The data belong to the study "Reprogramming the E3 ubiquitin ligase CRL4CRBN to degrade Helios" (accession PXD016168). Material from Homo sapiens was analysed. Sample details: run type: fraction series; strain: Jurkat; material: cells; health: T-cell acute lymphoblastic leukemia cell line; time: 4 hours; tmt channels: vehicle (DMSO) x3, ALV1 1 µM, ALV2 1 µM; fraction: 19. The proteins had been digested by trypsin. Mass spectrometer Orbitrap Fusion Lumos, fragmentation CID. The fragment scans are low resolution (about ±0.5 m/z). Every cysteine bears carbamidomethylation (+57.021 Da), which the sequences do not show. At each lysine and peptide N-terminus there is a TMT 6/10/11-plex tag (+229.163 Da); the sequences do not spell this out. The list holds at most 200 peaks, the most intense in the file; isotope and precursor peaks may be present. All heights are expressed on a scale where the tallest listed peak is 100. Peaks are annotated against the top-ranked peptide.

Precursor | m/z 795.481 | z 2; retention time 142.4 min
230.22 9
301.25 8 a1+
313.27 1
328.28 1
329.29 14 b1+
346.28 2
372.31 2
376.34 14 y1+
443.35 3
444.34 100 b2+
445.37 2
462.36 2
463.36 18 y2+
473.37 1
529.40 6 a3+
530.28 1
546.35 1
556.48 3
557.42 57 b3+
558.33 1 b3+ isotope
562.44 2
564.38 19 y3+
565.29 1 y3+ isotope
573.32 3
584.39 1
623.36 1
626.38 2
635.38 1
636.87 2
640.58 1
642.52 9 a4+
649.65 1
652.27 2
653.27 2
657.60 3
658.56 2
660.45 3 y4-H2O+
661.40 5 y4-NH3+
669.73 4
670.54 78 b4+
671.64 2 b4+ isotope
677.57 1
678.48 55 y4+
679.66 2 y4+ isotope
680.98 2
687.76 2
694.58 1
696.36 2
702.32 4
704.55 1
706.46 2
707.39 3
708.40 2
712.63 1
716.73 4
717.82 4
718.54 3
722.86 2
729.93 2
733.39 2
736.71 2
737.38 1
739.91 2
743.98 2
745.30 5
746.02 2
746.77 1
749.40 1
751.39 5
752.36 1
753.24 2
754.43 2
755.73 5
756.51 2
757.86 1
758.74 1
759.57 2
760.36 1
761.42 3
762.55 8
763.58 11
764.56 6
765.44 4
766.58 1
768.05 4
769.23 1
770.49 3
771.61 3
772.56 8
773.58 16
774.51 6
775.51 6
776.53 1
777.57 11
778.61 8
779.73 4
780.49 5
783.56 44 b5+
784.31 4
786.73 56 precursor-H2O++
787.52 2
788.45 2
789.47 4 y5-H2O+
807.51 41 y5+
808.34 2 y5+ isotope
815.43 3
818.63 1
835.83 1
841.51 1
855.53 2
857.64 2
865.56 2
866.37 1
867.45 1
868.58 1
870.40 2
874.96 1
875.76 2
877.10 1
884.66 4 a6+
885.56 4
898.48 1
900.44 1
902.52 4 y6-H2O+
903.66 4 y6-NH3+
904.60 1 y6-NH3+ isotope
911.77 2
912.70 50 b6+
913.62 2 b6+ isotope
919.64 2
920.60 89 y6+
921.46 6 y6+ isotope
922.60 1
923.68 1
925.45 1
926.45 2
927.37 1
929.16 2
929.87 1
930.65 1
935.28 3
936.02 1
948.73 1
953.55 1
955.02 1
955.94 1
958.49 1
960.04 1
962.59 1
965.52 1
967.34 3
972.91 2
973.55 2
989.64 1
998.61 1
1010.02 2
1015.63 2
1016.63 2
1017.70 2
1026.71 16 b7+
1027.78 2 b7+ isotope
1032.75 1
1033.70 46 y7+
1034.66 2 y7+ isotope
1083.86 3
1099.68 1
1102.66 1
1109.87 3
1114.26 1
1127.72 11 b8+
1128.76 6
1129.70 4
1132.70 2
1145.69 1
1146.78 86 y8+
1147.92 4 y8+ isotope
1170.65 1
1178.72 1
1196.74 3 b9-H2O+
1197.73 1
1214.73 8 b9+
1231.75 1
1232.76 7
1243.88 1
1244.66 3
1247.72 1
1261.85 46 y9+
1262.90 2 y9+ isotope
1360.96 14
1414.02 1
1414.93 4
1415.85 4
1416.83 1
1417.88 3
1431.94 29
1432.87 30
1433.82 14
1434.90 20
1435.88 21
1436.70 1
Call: VDLILENTSK
Match confidence: near certain
Bond coverage: 9 of 9; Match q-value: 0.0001; Protein: Ribosome biogenesis protein NOP53 (NOP53, Q9NZM5); Position in protein: 118-127; Neutral mass: 1588.947 Da; Order not fixed by the main ion series: none